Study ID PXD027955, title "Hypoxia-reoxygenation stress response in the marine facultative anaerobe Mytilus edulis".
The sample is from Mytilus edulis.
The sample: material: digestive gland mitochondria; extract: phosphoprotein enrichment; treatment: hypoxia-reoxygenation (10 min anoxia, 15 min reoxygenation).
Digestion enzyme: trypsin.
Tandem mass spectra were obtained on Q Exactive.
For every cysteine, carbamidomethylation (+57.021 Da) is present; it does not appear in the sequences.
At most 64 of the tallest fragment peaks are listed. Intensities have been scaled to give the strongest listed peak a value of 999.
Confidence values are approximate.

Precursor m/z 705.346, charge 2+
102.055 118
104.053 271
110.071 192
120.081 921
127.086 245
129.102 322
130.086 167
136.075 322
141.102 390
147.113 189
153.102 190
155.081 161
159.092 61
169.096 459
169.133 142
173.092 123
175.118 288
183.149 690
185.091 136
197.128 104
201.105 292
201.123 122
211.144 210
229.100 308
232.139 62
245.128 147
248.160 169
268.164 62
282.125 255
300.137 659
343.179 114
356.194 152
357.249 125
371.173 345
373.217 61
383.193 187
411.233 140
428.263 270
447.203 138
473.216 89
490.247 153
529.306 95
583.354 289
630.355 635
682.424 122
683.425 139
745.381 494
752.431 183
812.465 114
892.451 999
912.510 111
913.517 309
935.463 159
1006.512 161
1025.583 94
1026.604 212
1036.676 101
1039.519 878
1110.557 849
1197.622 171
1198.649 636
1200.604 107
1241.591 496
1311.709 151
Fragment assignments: y1 +R at 175.118 | y2 +G at 232.139 | y4 +PV at 428.263 | y5 +T at 529.306 | y6 +T at 630.355 | y7 +D at 745.381 | y8 +F at 892.451 | y9 +F at 1039.519 | y10 +A at 1110.557 | y11 +M at 1241.591 | b2 +AP at 169.096 | b3 +M at 300.137 | b4 +A at 371.173 | y4-NH3 at 411.233 | b3-H2O at 282.125 | a2 at 141.102 | a4 at 343.179 | PV-CO internal at 169.133 | PV internal at 197.128 | PM-CO internal at 201.105 | PM internal at 229.100 | PMAF internal at 447.203 | imm(M) at 104.053 | imm(F) at 120.081
Peptide: APMAFFDTTPVGR
Confidence in the match: almost certain, 99%
PTMs: none
Molecular formula: C64H96N16O18S
Intensity explained: 56%
Backbone bonds with an ion: 10 of 12
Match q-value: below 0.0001
Neutral mass: 1408.677 Da